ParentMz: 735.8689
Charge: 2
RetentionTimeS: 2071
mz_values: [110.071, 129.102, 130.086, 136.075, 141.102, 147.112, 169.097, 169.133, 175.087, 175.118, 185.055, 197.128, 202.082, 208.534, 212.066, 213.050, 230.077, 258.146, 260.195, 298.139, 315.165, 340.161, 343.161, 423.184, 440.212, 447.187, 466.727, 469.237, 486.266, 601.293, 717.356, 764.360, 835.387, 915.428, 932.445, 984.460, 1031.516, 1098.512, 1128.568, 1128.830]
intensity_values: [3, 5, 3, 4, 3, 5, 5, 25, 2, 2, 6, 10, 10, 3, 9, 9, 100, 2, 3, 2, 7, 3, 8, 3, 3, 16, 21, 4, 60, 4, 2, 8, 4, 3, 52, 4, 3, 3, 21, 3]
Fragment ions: 147.112 -> y1 +K, 486.266 -> y4 +PNQ, 601.293 -> y5 +D, 764.360 -> y6 +Y, 835.387 -> y7 +A, 932.445 -> y8 +P, 466.727 -> y8^2+, 1031.516 -> y9 +V, 1128.568 -> y10 +P, 230.077 -> b2 +DN, 343.161 -> b3 +I, 440.212 -> b4 +P, 129.102 -> y1-H2O, 130.086 -> y1-NH3, 258.146 -> y2-NH3, 469.237 -> y4-NH3, 915.428 -> y8-NH3, 212.066 -> b2-H2O, 213.050 -> b2-NH3, 423.184 -> b4-NH3, 202.082 -> a2, 315.165 -> a3, 141.102 -> int PA-CO, 169.097 -> int PA, 169.133 -> int PV-CO, 197.128 -> int PV, 340.161 -> int PNQ, 447.187 -> int PAYD, 136.075 -> imm(Y)
ID: DNIPVPAYDPNQK
Assignment confidence: 0.99
Other contenders: none
Matched intensity: 92%; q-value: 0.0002; Stretches of unproven order: D1-N2, P10-Q12

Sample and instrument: Protein cleavage by trypsin. The measurements used Q Exactive as the mass spectrometer and HCD for fragmentation.